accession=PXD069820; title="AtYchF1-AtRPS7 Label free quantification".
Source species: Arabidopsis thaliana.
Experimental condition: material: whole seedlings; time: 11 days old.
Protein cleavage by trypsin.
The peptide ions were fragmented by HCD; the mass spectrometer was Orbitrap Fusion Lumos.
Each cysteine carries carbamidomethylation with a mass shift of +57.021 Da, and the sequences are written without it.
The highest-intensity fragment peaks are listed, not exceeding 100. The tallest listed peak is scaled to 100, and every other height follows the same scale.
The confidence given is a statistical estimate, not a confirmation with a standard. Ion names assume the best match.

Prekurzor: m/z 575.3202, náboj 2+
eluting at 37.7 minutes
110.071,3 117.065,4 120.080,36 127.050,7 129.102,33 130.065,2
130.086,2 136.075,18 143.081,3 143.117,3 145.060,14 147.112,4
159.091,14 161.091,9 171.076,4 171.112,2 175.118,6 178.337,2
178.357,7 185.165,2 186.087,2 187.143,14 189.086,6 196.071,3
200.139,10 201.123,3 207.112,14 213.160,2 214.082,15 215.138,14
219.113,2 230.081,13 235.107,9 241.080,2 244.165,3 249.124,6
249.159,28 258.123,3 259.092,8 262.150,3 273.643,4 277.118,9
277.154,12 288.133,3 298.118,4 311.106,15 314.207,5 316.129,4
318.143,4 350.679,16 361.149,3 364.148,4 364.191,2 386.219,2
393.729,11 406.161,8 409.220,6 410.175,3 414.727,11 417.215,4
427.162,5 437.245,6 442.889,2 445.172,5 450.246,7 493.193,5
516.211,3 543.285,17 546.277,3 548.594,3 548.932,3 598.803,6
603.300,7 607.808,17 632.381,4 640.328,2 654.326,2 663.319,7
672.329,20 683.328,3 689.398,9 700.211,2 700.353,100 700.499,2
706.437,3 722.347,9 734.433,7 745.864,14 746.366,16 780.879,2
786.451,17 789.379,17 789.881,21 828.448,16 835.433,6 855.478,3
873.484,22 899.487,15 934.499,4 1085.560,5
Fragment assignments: 147.112 is y1 +K, 632.381 is y5, 689.398 is y6 +G, 786.451 is y7 +P, 393.729 is y7 2+, 873.484 is y8 +S, 437.245 is y8 2+, 277.154 is b2 +YI, 364.191 is b3 +S, 129.102 is y1-H2O, 130.086 is y1-NH3, 855.478 is y8-H2O, 249.159 is a2, 120.080 is Imm-F, 136.075 is Imm-Y
Likeliest peptide: YISPGPIQFK [0.99]
Elemental formula: C56H84N12O14; Calculated monoisotopic mass: 1148.6230 Da; Error: +2.5 ppm; Matched intensity: 23%; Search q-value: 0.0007; Observed mass: 1148.626 Da